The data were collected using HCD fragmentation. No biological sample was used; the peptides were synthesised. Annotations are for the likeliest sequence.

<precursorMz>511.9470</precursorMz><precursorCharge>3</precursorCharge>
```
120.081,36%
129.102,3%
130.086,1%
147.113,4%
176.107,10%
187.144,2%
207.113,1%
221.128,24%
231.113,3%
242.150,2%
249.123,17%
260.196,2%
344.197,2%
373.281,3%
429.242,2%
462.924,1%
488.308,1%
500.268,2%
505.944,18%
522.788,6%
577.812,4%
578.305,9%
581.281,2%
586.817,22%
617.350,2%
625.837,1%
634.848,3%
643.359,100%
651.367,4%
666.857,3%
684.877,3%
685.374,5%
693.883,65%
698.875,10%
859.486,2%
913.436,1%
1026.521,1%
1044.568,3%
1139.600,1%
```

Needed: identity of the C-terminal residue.
K, that is, lysine.

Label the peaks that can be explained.
147.113  y1
260.196  y2
373.281  y3
187.144  y3++
488.308  y4
617.350  y5
859.486  y7
1044.568  y9
522.788  y9++
586.817  y10++
643.359  y11++
429.242  y11+++
693.883  y12++
462.924  y12+++
249.123  b2
581.281  b10++
129.102  y1-H2O
130.086  y1-NH3
577.812  y10-H2O++
578.305  y10-NH3++
634.848  y11-NH3++
684.877  y12-H2O++
685.374  y12-NH3++
231.113  b2-H2O
344.197  b3-H2O
221.128  a2
505.944  p-H2O+++
242.150  int IQ
120.081  F immonium

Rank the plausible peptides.
FTIQNANKEDILK [near certain, 99%]